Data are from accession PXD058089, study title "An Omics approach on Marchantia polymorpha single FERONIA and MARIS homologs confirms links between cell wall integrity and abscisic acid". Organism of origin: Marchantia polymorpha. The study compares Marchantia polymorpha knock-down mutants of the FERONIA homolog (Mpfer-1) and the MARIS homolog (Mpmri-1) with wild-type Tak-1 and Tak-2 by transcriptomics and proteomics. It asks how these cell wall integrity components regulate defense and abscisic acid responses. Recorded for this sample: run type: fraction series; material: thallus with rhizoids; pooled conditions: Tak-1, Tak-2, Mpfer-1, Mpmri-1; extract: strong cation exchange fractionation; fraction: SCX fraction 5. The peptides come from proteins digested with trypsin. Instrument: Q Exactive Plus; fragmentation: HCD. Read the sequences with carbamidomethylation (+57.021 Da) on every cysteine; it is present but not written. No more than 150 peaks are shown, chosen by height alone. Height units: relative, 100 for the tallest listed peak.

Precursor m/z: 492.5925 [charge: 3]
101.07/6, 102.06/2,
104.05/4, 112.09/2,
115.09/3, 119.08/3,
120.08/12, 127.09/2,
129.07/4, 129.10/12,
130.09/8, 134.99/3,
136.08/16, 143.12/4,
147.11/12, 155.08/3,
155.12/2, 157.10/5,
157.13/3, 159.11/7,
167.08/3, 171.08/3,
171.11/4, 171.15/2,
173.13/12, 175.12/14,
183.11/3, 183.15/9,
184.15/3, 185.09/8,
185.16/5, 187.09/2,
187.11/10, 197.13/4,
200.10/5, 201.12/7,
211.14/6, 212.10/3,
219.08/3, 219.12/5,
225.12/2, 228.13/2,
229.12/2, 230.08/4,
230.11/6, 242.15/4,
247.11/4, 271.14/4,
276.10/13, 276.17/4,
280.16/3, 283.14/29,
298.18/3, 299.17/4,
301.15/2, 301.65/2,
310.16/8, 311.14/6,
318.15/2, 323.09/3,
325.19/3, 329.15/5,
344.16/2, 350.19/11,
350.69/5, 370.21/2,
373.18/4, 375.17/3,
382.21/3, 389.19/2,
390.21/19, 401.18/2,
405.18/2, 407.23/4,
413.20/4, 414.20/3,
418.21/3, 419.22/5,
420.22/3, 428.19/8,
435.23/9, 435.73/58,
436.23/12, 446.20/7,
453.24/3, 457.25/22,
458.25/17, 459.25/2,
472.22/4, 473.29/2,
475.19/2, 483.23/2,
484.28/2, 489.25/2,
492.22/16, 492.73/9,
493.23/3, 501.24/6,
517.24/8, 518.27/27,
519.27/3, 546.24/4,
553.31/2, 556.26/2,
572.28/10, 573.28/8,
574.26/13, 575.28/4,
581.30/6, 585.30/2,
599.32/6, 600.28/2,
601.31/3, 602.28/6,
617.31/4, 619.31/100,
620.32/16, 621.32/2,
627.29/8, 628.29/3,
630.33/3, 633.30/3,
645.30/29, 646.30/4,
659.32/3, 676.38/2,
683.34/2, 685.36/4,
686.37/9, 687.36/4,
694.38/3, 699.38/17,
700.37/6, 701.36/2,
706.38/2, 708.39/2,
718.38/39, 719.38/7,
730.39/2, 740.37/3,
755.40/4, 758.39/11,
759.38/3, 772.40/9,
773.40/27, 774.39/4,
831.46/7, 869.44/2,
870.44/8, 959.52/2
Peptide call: GAM[Oxidation]VAAGALVTQNTR
How sure: very high
Chemical formula: C60H106N20O21S | Calculated monoisotopic mass: 1474.7562 Da | Mass error: -0.4 ppm | Bonds covered: 13 of 14 | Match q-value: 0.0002
Annotation: a2 101.07 | imm(M) 104.05 | imm(R-NH3) 112.09 | b2 129.07 | internal-VA-CO 143.12 | internal-VA 171.11 | internal-VT-CO 173.13 | y1 175.12 | internal-VT-H2O 183.11 | internal-AAG 200.10 | internal-VT 201.12 | b3-CH4SO 212.10 | internal-AM[Oxidation] 219.08 | internal-M[Oxidation]V-CO 219.12 | internal-TQ 230.11 | internal-VAA 242.15 | internal-M[Oxidation]V 247.11 | internal-AAGA 271.14 | b3 276.10 | y2 276.17 | y5-H2O++ 301.15 | y5-NH3++ 301.65 | y5++ 310.16 | internal-AM[Oxidation]V 318.15 | internal-TQN 344.16 | y3-NH3 373.18 | b4 375.17 | b5-CH4SO 382.21 | internal-AM[Oxidation]VA 389.19 | y3 390.21 | y7-H2O++ 407.23 | a5 418.21 | b5 446.20 | b6-CH4SO 453.24 | y4-NH3 501.24 | b6 517.24 | y4 518.27 | y4 13C 519.27 | b7-H2O 556.26 | b7 574.26 | b8-CH4SO 581.30 | y5-H2O 601.31 | y5-NH3 602.28 | a8 617.31 | y5 619.31 | y5 13C 620.32 | y5 13C2 621.32 | b8-H2O 627.29 | b8-H2O 13C 628.29 | b8 645.30 | b8 13C 646.30 | b9-CH4SO 694.38 | y6-NH3 701.36 | y6 718.38 | y6 13C 719.38 | a9 730.39 | b9-H2O 740.37 | b9 758.39 | y7 831.46 | y9 959.52
Likely interfering peptide: LPSIDPNAR (2+), giving b2 211.14 | b3 298.18 | y4 457.25 | y5 572.28 | y6 685.36 | y7 772.40 | y8 869.44